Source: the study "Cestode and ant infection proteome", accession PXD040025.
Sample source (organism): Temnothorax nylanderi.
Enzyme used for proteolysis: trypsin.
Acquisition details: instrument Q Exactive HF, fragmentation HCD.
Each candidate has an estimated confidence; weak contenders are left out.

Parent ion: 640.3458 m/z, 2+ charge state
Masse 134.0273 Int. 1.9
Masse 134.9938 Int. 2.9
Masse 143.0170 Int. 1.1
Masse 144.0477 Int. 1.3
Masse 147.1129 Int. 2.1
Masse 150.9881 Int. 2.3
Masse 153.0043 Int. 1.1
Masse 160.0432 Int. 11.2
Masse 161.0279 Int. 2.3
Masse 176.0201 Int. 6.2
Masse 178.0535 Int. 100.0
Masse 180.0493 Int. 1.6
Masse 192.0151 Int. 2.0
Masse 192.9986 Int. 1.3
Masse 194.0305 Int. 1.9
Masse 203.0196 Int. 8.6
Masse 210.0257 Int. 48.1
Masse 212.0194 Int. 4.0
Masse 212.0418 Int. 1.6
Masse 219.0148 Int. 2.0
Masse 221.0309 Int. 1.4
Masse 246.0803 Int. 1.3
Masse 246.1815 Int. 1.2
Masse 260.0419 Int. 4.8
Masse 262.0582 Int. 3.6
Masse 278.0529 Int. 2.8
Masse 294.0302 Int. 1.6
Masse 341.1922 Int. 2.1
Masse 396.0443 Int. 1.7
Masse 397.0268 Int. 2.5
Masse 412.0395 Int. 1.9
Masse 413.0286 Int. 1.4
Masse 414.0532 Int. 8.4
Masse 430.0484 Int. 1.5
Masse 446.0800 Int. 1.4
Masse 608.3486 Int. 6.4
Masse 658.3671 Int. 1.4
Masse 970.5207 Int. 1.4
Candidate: (+57.02)-RTFPVTM(+15.99)GAVK
ID confidence: 0.30
Not ruled out: n/a
Assignments:
y1	147.1129
y2	246.1815
prec-CH4SO(2+)	608.3486
b5	658.3671